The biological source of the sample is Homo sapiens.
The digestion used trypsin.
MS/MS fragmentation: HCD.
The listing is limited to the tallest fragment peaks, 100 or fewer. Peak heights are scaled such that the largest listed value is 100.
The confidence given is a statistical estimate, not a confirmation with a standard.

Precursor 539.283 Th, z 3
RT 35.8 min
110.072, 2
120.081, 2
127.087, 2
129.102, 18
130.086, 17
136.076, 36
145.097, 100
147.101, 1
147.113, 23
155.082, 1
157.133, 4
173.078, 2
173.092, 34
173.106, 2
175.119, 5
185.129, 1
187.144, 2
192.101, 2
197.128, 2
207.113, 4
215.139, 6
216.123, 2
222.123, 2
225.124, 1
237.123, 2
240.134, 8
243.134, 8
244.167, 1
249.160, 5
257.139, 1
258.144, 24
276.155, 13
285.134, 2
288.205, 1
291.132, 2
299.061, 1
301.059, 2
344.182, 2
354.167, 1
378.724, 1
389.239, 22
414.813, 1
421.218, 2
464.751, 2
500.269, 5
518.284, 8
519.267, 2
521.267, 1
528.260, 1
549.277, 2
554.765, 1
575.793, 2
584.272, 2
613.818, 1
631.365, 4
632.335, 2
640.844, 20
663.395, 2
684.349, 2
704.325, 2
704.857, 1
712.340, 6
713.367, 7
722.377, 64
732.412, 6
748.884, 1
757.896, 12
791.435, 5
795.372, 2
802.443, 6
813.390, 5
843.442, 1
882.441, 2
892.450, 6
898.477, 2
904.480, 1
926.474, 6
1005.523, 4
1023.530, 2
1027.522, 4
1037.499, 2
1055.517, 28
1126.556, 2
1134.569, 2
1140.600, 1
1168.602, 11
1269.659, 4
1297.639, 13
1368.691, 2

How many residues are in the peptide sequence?
It contains 13 residues.

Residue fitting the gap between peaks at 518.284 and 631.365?
Taking the difference yields 113.081, in agreement with leucine or isoleucine (L/I), residue mass 113.084.

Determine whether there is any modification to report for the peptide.
The answer is no.

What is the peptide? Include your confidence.
TAYTRYQTLELEK [99%]

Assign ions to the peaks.
147.113: y1; 276.155: y2; 389.239: y3; 518.284: y4; 631.365: y5; 732.412: y6; 1023.530: y8; 640.844: y10 2+; 722.377: y11 2+; 757.896: y12 2+; 173.092: b2; 129.102: y1-H2O; 130.086: y1-NH3; 258.144: y2-H2O; 500.269: y4-H2O; 843.442: y7-NH3; 1005.523: y8-H2O; 632.335: y10-NH3 2+; 713.367: y11-H2O 2+; 748.884: y12-H2O 2+; 155.082: b2-H2O; 145.097: a2; 187.144: internal TL-CO; 197.128: internal TL-H2O; 215.139: internal TL; 225.124: internal LE-H2O; 243.134: internal LE; 344.182: internal TLE; 421.218: internal YTR; 549.277: internal TRYQ; 136.076: immonium Y

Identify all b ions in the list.
b2.

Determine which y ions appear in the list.
y1, y2, y3, y4, y5, y6, y8, y10, y11 and y12.

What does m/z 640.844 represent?
m/z 640.844 is assigned as y10 2+, that is, the last 10 residues (TRYQTLELEK), charge 2+.

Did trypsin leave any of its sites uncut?
Missed sites: 1, after R5.